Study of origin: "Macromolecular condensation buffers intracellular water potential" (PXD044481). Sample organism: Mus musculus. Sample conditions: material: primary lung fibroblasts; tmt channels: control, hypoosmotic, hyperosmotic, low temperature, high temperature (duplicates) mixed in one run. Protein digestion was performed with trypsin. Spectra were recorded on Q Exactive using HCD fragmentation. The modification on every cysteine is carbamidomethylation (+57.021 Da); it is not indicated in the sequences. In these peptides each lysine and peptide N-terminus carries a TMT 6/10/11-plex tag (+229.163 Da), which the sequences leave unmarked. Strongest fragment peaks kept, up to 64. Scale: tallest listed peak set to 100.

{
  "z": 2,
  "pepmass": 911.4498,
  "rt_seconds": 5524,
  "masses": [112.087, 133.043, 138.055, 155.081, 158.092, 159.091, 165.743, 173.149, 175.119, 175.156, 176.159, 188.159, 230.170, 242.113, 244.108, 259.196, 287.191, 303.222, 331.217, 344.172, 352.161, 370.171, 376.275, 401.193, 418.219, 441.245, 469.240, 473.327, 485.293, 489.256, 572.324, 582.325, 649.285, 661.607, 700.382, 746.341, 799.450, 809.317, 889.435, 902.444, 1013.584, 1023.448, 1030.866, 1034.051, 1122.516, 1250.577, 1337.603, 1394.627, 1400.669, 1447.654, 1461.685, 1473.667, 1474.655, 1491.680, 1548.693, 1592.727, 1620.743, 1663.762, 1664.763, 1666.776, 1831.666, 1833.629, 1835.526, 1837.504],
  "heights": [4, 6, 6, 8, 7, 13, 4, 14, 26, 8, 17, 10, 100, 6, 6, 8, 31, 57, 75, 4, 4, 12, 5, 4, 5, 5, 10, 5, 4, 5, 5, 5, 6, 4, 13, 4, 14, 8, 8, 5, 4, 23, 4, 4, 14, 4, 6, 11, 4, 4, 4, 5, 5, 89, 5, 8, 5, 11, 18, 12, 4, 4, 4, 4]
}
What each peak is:
cleaved tag	230.170
y13	1491.680
b1	331.217
a1	303.222
y1	175.119
y8	1023.448
b6	799.450
y9	1122.516
imm. W	159.091
b5	700.382
int PGSQ	370.171
y12	1394.627
int PGSQV	469.240
y6	809.317
int PG	155.081
y1-NH3	158.092
y5	649.285
int GW	244.108
imm. C(cam)	133.043
y11	1337.603
int PGS	242.113
y13-NH3	1474.655
y3	418.219
y13-H2O	1473.667
prec-H2O²⁺	902.444
y4	489.256
int PGSQVL	582.325
b4	572.324
y10	1250.577
b8	1013.584
b3	485.293
y2-NH3	344.172
y13²⁺	746.341
y3-NH3	401.193
imm. R-NH3	112.087
Candidate peptides:
  TPGSQVLTCCAGWR | near certain
Molecular formula: C74[13C]4H125N22[15N]O23S2
Explained intensity: 72%
Backbone bonds with an ion: 11 of 13
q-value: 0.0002
From protein: Scavenger receptor class F member 2 (Scarf2, P59222)
Residues: 48-61
Protein's organism: Mus musculus